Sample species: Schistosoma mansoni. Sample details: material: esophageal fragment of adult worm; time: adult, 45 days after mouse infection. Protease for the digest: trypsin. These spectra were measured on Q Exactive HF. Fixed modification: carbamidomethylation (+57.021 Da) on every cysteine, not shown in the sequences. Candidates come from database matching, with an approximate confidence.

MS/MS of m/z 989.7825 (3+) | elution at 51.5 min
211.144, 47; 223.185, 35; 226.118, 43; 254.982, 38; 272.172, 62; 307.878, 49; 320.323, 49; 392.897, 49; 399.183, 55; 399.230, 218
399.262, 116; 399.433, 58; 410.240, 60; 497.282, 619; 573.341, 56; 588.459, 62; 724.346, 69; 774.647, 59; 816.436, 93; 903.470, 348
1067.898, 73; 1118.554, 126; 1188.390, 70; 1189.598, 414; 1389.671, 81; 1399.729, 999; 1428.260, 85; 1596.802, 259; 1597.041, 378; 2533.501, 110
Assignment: YSPQGENCSGNNPYPIAQSSGYVPGAPR
Est. probability: 90%
Modified residues: only the fixed ones; Chemical formula: C127H187N37O44S; Cleavages seen: 7 of 27; Protein match: Annexin (G4VI63); Location: 111-138
Peak assignments:
211.144, 47 [int(PI)]; 223.185, 35 [n/a]; 226.118, 43 [int(PQ)]; 254.982, 38 [n/a]; 272.172, 62 [y2]; 307.878, 49 [n/a]; 320.323, 49 [n/a]; 392.897, 49 [n/a]; 399.183, 55 [n/a]; 399.230, 218 [n/a]
399.262, 116 [n/a]; 399.433, 58 [n/a]; 410.240, 60 [int(PIAQ)]; 497.282, 619 [y5]; 573.341, 56 [n/a]; 588.459, 62 [n/a]; 724.346, 69 [n/a]; 774.647, 59 [n/a]; 816.436, 93 [y8]; 903.470, 348 [y9]
1067.898, 73 [n/a]; 1118.554, 126 [y11]; 1188.390, 70 [n/a]; 1189.598, 414 [y12]; 1389.671, 81 [n/a]; 1399.729, 999 [y14]; 1428.260, 85 [n/a]; 1596.802, 259 [n/a]; 1597.041, 378 [n/a]; 2533.501, 110 [n/a]